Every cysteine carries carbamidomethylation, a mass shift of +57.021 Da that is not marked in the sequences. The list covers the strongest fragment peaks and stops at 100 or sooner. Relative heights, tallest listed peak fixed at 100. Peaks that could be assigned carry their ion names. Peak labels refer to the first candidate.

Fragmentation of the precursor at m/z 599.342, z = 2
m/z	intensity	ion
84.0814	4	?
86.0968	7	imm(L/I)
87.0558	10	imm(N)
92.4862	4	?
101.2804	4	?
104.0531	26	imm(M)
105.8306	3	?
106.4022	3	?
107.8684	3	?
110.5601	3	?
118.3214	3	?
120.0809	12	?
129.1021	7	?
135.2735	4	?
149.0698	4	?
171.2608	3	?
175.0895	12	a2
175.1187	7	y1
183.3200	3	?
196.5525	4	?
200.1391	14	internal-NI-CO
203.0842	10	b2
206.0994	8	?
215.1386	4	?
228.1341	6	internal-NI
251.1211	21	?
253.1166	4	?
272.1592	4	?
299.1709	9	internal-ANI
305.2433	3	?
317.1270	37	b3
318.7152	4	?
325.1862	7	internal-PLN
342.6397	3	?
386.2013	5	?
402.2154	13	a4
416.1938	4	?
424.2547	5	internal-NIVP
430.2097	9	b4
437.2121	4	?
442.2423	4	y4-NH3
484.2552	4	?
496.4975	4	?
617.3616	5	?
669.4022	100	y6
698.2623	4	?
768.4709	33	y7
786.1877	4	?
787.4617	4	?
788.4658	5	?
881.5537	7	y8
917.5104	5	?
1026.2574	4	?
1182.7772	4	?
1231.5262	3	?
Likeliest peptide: MANIVPLNVAR
Confidence: secure, 99%
Alternatives: none
Chemical formula: C52H92N16O14S
Calculated monoisotopic mass: 1196.6700 Da
Explained intensity: 64%
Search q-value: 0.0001
Species: Sparus aurata
Stretches of unproven order: M1-A2, P6-A10

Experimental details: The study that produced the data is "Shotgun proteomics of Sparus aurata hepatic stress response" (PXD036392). Material from Sparus aurata was analysed. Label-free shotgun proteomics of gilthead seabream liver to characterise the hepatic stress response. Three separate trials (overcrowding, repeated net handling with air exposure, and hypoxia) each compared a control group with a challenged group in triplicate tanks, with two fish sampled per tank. The sample: material: liver; trial: net handling; time: 45 days. The sample was digested using trypsin. Tandem mass spectra were obtained on Q Exactive.